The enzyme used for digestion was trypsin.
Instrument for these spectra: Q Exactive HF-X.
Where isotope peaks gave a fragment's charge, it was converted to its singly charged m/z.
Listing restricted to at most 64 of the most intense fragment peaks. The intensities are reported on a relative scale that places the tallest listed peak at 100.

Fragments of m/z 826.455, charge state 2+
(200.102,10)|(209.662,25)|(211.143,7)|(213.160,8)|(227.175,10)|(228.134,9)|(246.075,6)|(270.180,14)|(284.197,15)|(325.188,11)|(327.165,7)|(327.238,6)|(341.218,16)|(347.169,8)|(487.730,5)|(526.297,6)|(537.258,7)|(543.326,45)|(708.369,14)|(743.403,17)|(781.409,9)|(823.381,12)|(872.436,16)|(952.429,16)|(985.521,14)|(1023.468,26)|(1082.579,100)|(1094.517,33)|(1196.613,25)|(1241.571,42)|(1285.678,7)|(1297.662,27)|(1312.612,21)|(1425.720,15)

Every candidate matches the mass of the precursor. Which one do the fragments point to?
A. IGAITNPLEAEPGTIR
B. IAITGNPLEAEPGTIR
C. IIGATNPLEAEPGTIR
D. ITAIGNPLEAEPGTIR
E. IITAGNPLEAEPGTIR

Option C.

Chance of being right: 99%
Identified fragments:
543.33 y5
743.40 y7
872.44 y8
985.52 y9
1082.58 y10
1196.61 y11
1297.66 y12
1425.72 y14
227.18 b2
284.20 b3
526.30 y5-NH3
211.14 int(PL)